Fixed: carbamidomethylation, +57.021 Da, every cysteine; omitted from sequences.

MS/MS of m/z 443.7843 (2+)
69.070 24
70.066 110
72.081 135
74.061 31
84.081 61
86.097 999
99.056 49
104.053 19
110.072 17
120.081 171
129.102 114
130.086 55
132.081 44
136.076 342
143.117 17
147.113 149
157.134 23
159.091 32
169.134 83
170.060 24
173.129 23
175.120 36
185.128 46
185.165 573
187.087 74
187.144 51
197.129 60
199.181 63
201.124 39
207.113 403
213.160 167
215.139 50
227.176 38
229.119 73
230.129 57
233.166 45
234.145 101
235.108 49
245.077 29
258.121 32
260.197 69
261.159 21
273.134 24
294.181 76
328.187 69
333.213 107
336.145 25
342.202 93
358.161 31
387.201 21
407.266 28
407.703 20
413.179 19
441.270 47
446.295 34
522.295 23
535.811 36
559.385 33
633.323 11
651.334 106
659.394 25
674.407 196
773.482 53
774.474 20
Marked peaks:
| m/z | ion |
|---|---|
| 147.113 | y(1) +K |
| 234.145 | y(2) +S |
| 333.213 | y(3) +V |
| 446.295 | y(4) +I |
| 559.385 | y(5) +L |
| 674.407 | y(6) +D |
| 773.482 | y(7) +V |
| 213.160 | b(2) +IV |
| 328.187 | b(3) +D |
| 441.270 | b(4) +L |
| 129.102 | y(1)-H2O |
| 130.086 | y(1)-NH3 |
| 215.139 | y(4)-NH3^2 |
| 185.165 | a(2) |
| 199.181 | int(LI-CO) |
| 201.124 | int(DL-CO) |
| 227.176 | int(LI) |
| 229.119 | int(DL) |
| 342.202 | int(DLI) |
| 72.081 | imm(V) |
| 84.081 | imm(K-NH3) |
| 86.097 | imm(L/I) |
Top hit: IVDLIVSK - very strong
Modifications: none; Mass error: +0.6 ppm; Matched intensity: 57%; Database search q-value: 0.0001; Protein match: Vitellogenin (PSYICH_LOCUS4159, A0A9P0GA57); Residues: 117-124; Species: Psylliodes chrysocephalus; Neutral mass: 885.554 Da; Order taken from the database: none

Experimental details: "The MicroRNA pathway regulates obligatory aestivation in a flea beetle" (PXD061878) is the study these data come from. The sample derives from Psylliodes chrysocephalus. Proteins were cut into peptides with trypsin. Spectra were recorded on Q Exactive using HCD fragmentation.